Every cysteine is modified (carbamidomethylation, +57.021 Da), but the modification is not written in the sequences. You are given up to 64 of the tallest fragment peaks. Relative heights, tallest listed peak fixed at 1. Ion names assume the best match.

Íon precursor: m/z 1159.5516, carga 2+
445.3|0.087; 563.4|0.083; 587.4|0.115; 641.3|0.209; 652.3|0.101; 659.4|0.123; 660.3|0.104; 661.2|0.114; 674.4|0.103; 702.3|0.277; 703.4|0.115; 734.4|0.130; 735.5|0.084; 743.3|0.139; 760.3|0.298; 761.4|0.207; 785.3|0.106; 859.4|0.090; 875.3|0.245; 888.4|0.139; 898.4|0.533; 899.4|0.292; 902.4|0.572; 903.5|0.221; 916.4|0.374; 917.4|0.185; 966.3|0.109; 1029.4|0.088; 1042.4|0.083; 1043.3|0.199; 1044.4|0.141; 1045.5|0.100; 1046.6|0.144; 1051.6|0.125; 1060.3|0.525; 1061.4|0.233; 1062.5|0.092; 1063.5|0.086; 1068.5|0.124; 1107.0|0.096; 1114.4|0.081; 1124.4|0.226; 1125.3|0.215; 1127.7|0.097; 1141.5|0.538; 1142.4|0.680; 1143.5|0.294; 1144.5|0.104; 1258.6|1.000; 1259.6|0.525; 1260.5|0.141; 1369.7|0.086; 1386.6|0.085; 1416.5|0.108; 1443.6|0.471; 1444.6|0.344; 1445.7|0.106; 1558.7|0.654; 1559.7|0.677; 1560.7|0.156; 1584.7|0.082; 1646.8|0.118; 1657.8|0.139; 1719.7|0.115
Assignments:
587.4 → y5
734.4 → y6
902.4 → y8
1062.5 → y9
1258.6 → y11
1386.6 → y12
1443.6 → y13
1558.7 → y14
1657.8 → y15
661.2 → b5
760.3 → b6
875.3 → b7
1060.3 → b9
1416.5 → b12
1584.7 → b14
743.3 → b6-NH3
1042.4 → b9-H2O
1043.3 → b9-NH3
1141.5 → b10-H2O or y10-H2O
903.5 → y8 isotope
1044.4 → b9-NH3 isotope
1061.4 → b9 isotope
1259.6 → y11 isotope
1444.6 → y13 isotope
1559.7 → y14 isotope
Proposed sequence: NCICLVDGQVPCPAFETLPK
How sure: good
Competing matches: NCICLVDGQPVCPAFETLPK [speculative]
The order of two neighbouring residues is in doubt.
Molecular formula: C100H160N26O31S3
Mass error: -0.8 ppm
Explained intensity: 54%

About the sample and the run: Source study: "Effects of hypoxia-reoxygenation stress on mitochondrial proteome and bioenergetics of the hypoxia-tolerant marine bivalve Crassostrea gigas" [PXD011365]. Taxonomy: Magallana gigas. The sample: material: gill mitochondria; extract: phosphoprotein-enriched mitochondrial proteins. Enzyme used for proteolysis: trypsin. The fragment scans are low resolution (about ±0.5 m/z).